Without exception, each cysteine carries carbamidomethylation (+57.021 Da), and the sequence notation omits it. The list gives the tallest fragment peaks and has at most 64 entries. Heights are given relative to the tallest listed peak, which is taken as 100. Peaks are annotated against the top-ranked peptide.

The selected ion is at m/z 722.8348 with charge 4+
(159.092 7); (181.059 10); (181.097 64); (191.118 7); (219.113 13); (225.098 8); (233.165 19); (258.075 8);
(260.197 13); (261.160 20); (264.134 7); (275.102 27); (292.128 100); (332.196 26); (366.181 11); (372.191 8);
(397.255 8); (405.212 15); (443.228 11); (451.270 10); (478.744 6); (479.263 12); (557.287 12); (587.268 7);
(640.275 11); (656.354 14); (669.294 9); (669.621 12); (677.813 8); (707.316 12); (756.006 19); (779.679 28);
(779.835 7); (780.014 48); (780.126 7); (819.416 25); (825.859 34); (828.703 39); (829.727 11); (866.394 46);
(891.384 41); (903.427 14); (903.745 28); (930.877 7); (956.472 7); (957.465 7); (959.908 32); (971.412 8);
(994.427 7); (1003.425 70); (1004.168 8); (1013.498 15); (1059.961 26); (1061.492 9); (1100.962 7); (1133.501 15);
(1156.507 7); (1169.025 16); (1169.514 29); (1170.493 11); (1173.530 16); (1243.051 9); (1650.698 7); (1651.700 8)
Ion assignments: 191.118 is int FA-CO | 219.113 is int FA | 225.098 is int SH | 233.165 is int LF-CO | 260.197 is y2 | 261.160 is int LF | 264.134 is a2 | 275.102 is b2-NH3 | 292.128 is b2 | 332.196 is int LFA | 366.181 is int FAF | 397.255 is y3 | 405.212 is b3 | 478.744 is y7(2+) | 479.263 is int LFAF | 557.287 is y4 | 587.268 is y9(2+) | 640.275 is y16(3+) | 656.354 is y5 | 669.294 is y17(3+) | 756.006 is y19(3+) | 779.679 is y20(3+) | 780.014 is y20(3+) iso1 | 819.416 is y6 | 825.859 is y14(2+) | 828.703 is y21(3+) | 866.394 is y22(3+) | 891.384 is y15(2+) | 956.472 is y7 | 959.908 is y16(2+) | 994.427 is y17-H2O(2+) | 1003.425 is y17(2+) | 1013.498 is y8 | 1059.961 is y18(2+) | 1133.501 is y19(2+) | 1156.507 is y9-NH3 | 1169.025 is y20(2+) | 1173.530 is y9 | 1650.698 is y14 | 1651.700 is y14 iso1
Likeliest peptide: YQLFAFISHMGTSTMCGHYVCHIK [secure]
Modifications: only the fixed ones
Calculated mass: 2887.3067 Da
Precursor mass error: +1.2 ppm
Intensity explained: 73%
Backbone bonds with an ion: 17 of 23
Source protein: Ubiquitin carboxyl-terminal hydrolase 5 (Usp5, P56399)
Observed mass: 2887.310 Da

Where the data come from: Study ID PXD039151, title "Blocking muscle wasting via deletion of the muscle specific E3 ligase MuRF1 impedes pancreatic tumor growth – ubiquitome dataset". This sample is of Mus musculus origin. Enzymatic digestion was performed using trypsin. Run on Orbitrap Fusion Lumos, fragmented with HCD.